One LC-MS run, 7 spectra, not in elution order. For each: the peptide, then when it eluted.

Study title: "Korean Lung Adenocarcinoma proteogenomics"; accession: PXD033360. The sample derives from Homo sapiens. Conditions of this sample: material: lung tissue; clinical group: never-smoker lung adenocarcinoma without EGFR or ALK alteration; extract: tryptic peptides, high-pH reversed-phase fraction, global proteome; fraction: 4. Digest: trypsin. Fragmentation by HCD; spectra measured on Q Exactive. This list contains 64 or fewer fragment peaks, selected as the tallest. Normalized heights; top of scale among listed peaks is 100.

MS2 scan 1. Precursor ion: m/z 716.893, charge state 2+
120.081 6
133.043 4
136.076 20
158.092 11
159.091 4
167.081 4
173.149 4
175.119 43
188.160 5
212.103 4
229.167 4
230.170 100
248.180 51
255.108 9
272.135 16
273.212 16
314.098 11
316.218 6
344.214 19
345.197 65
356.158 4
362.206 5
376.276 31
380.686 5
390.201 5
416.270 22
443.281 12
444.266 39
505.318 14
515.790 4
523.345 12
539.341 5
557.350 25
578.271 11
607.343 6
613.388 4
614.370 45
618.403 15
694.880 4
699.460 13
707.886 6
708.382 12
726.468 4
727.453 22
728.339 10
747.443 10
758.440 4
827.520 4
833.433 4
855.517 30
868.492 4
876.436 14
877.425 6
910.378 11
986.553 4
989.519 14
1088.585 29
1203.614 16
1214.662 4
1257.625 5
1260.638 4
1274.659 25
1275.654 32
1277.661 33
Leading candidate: [TMT6plex]-N[Deamidated]VIGLQMGTNR
Posterior probability: 0.99
Not ruled out: none
Matched peaks:
158.092,y(1)-NH3
175.119,y(1)
230.170,cleaved tag
272.135,y(2)-NH3
345.197,b(1)
416.270,a(2)
444.266,b(2)
539.341,b(3)-H2O
557.350,b(3)
578.271,y(5)
614.370,b(4)
699.460,a(5)
707.886,precursor-H2O(2+)
708.382,precursor-NH3(2+)
727.453,b(5)
827.520,a(6)
855.517,b(6)
876.436,y(8)
986.553,b(7)
989.519,y(9)
1088.585,y(10)
Elution time: 133.1 minutes

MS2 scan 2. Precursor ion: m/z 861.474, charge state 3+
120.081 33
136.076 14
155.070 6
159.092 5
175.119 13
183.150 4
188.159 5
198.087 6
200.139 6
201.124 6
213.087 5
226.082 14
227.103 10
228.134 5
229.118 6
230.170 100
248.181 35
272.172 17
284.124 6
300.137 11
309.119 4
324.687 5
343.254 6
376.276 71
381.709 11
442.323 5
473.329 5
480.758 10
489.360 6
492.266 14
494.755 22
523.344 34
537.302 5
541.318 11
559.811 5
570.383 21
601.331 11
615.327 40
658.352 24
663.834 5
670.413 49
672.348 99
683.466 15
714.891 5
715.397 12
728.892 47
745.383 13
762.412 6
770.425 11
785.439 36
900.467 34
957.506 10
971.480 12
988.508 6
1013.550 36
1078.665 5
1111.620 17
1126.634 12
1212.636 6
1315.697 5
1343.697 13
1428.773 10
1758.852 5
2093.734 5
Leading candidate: [TMT6plex]-FDRNPELQNLLLDDFFK[TMT6plex]
Posterior probability: 0.99
Not ruled out: none
Matched peaks:
120.081,Imm-F
200.139,internal NL-CO
201.124,internal LD-CO
227.103,internal PE
228.134,internal NL
229.118,internal LD
230.170,cleaved tag
324.687,b(3)(2+)
376.276,y(1)
381.709,b(4)(2+)
492.266,b(2)
494.755,b(6)(2+)
523.344,y(2)
615.327,b(8)(2+)
663.834,b(9)-NH3(2+)
670.413,y(3)
672.348,b(9)(2+)
728.892,b(10)(2+)
745.383,b(4)-NH3
762.412,b(4)
785.439,y(4)
900.467,y(5)
971.480,b(6)-NH3
988.508,b(6)
1013.550,y(6)
1126.634,y(7)
1315.697,a(9)
1343.697,b(9)
Elution time: 174.8 minutes

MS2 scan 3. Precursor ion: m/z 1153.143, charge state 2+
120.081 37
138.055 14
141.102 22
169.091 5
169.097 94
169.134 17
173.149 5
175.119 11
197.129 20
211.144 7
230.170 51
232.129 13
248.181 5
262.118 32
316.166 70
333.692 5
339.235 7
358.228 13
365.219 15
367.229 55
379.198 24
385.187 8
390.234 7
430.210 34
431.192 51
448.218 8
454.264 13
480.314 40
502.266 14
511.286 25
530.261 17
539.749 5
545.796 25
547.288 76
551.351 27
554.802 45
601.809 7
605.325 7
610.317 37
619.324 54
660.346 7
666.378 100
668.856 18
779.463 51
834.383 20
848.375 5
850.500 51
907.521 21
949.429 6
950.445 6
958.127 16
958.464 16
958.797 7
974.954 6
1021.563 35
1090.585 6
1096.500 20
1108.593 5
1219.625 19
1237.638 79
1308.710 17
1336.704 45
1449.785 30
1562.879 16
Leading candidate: [TMT6plex]-HIADLAGNSEVILPVPAFNV
Posterior probability: 0.99
Not ruled out: none
Matched peaks:
120.081,Imm-F
141.102,internal PA-CO
169.097,internal PA
169.134,internal PV-CO
197.129,internal PV
211.144,internal LP
230.170,cleaved tag
232.129,y(2)
262.118,internal FN
316.166,internal PAF
339.235,a(1)
365.219,internal PVPA
367.229,b(1)
379.198,y(3)
430.210,internal PAFN
480.314,b(2)
530.261,y(5)-NH3
547.288,y(5)
551.351,b(3)
610.317,b(10)-H2O(2+)
619.324,b(10)(2+)
660.346,b(11)-NH3(2+)
666.378,b(4)
668.856,b(11)(2+)
779.463,b(5)
850.500,b(6)
907.521,b(7)
1021.563,b(8)
1090.585,b(9)-H2O
1108.593,b(9)
1219.625,b(10)-H2O
1237.638,b(10)
1308.710,a(11)
1336.704,b(11)
1449.785,b(12)
1562.879,b(13)
Elution time: 174.8 minutes

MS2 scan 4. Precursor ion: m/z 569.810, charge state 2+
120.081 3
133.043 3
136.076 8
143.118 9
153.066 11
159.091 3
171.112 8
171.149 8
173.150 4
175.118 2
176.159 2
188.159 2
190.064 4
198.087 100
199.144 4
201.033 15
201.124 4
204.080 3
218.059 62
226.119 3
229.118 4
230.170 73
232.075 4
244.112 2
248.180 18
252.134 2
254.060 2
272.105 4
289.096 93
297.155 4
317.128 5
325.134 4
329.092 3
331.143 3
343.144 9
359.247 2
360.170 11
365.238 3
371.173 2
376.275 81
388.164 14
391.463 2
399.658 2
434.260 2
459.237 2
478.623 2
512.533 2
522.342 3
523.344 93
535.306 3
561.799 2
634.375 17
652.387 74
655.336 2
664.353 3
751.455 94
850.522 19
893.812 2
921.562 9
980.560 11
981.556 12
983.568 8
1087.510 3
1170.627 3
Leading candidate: GC[Carbamidomethyl]AVVEFK[TMT6plex]
Posterior probability: 0.99
Not ruled out: none
Matched peaks:
120.081,Imm-F
133.043,Imm-C(cam)
143.118,internal AV-CO
171.112,internal AV
171.149,internal VV-CO
190.064,a(2)
199.144,internal VV
201.124,internal VE-CO
204.080,internal C[Carbamidomethyl]A-CO
218.059,b(2)
229.118,internal VE
230.170,cleaved tag
232.075,internal C[Carbamidomethyl]A
289.096,b(3)
331.143,internal C[Carbamidomethyl]AV
359.247,y(1)-NH3
360.170,a(4)
376.275,y(1)
388.164,b(4)
523.344,y(2)
634.375,y(3)-H2O
652.387,y(3)
751.455,y(4)
850.522,y(5)
921.562,y(6)
Elution time: 112.4 minutes

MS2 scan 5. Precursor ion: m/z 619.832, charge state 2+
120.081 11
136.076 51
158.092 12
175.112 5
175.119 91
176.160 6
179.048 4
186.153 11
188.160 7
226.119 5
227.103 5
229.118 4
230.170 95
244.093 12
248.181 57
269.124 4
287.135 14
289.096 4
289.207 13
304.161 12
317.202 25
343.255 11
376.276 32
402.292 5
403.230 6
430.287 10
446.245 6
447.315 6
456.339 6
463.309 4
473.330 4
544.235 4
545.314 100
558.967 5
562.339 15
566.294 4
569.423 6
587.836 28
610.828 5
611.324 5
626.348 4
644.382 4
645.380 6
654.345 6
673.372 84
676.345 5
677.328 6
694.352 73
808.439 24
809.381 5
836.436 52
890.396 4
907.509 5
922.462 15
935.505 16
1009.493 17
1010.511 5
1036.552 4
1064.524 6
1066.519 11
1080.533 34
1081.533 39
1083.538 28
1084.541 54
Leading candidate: [TMT6plex]-SLDQYVER
Posterior probability: 0.99
Not ruled out: none
Matched peaks:
136.076,Imm-Y
158.092,y(1)-NH3
175.119,y(1)
229.118,internal LD
230.170,cleaved tag
244.093,internal DQ
287.135,y(2)-NH3
289.207,a(1)
304.161,y(2)
317.202,b(1)
402.292,a(2)
403.230,y(3)
430.287,b(2)
545.314,b(3)
566.294,y(4)
610.828,precursor-H2O(2+)
611.324,precursor-NH3(2+)
645.380,a(4)
673.372,b(4)
676.345,y(5)-H2O
677.328,y(5)-NH3
694.352,y(5)
808.439,a(5)
809.381,y(6)
836.436,b(5)
907.509,a(6)
922.462,y(7)
935.505,b(6)
Elution time: 114.6 minutes

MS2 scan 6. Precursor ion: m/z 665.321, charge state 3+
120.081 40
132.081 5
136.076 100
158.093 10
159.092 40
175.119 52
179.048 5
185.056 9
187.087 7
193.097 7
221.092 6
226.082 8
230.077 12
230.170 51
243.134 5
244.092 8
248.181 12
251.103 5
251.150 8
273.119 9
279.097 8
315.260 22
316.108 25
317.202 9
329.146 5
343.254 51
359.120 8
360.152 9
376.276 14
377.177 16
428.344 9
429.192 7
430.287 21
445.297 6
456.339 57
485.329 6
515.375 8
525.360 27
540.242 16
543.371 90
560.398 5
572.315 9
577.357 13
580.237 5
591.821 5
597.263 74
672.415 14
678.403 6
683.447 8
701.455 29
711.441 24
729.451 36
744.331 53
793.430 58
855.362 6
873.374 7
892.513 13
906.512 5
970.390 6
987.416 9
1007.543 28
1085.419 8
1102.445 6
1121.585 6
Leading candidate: [TMT6plex]-LISWYDNEFGYSN[Deamidated]R
Posterior probability: 0.99
Not ruled out: none
Matched peaks:
120.081,Imm-F
136.076,Imm-Y
158.093,y(1)-NH3
159.092,Imm-W
175.119,y(1)
193.097,internal GY-CO
221.092,internal GY
226.082,internal NE-H2O
230.077,internal DN
230.170,cleaved tag
244.092,internal NE
251.103,internal YS
273.119,y(2)-NH3
279.097,internal YD
315.260,a(1)
343.254,b(1)
359.120,internal DNE
360.152,y(3)-NH3
377.177,y(3)
428.344,a(2)
456.339,b(2)
515.375,a(3)
525.360,b(3)-H2O
540.242,y(4)
543.371,b(3)
580.237,y(5)-NH3
597.263,y(5)
701.455,a(4)
711.441,b(4)-H2O
729.451,b(4)
744.331,y(6)
855.362,y(7)-H2O
873.374,y(7)
892.513,b(5)
970.390,y(8)-NH3
987.416,y(8)
1007.543,b(6)
1085.419,y(9)-NH3
1102.445,y(9)
1121.585,b(7)
Elution time: 168.9 minutes

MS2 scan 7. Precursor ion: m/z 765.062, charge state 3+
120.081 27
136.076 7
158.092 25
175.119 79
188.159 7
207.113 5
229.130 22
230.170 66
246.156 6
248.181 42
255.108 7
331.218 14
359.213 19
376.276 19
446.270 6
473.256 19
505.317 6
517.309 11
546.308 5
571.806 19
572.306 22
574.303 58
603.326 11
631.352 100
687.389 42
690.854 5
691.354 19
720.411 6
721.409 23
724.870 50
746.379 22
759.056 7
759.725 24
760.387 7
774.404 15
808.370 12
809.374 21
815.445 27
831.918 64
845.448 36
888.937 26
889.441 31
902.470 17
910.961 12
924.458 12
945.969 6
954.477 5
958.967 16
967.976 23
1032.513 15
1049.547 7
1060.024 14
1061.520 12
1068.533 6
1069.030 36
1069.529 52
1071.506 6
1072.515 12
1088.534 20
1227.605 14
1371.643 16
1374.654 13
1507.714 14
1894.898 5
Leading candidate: [TMT6plex]-ENTLQSFRQDVDNASLAR
Posterior probability: 0.99
Not ruled out: none
Matched peaks:
120.081,Imm-F
158.092,y(1)-NH3
175.119,y(1)
229.130,y(2)-NH3
230.170,cleaved tag
246.156,y(2)
331.218,a(1)
359.213,b(1)
446.270,y(4)
473.256,b(2)
517.309,y(5)
546.308,a(3)
574.303,b(3)
603.326,b(8)(2+)
631.352,y(6)
687.389,b(4)
724.870,b(10)(2+)
746.379,y(7)
759.056,precursor-H2O(3+)
774.404,b(11)(2+)
815.445,b(5)
831.918,b(12)(2+)
845.448,y(8)
888.937,b(13)(2+)
889.441,b(13)(2+) isotope
902.470,b(6)
910.961,y(16)(2+)
924.458,b(14)(2+)
958.967,b(15)-H2O(2+)
967.976,b(15)(2+)
1032.513,b(7)-NH3
1049.547,b(7)
1071.506,y(10)-NH3
1088.534,y(10)
1227.605,y(11)-NH3
Elution time: 135.7 minutes